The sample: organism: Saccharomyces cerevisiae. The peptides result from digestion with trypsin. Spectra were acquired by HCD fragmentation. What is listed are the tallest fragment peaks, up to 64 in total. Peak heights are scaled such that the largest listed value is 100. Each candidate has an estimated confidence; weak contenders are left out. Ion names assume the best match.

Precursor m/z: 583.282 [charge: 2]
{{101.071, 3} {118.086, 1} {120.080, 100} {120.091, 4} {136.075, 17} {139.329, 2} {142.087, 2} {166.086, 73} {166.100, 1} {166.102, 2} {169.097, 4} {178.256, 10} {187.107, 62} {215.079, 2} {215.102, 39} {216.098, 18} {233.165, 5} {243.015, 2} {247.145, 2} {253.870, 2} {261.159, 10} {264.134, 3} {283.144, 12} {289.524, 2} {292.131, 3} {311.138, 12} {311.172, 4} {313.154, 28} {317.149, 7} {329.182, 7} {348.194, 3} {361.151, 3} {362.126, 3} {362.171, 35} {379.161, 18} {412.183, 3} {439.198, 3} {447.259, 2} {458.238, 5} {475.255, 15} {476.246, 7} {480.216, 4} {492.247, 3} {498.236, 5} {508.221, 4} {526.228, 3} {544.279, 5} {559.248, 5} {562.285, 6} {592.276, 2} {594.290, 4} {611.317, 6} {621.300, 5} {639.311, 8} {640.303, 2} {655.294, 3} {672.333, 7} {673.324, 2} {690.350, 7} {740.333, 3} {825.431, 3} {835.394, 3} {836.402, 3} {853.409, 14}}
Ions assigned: y1 +F (166.086), y2 +F (313.154), b2 +DV (215.102), b3 +F (362.171), b4 +L (475.255), b5 +S (562.285), b6 +Q (690.350), b7 +Y (853.409), b5-H2O (544.279), b6-H2O (672.333), b6-NH3 (673.324), b7-H2O (835.394), a2 (187.107), a4 (447.259), SQ internal (216.098), FL-CO internal (233.165), VF internal (247.145), FL internal (261.159), QY-CO internal (264.134), YF-CO internal (283.144), QY internal (292.131), YF internal (311.138), LSQ-H2O internal (311.172), LSQ internal (329.182), FLS internal (348.194), SQY-H2O internal (361.151), SQY internal (379.161), QYF internal (439.198), LSQY internal (492.247), SQYF internal (526.228), Imm-Q (101.071), Imm-F (120.080), Imm-Y (136.075), b7-H2O 13C (836.402)
Top candidate: DVFLSQYFF - 99%
Modified residues: none
Formula: C59H76N10O15
Theoretical neutral mass: 1164.5492 Da
Explained intensity: 83%
Backbone bonds with an ion: 7 of 8
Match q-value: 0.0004
Precursor neutral mass: 1164.549 Da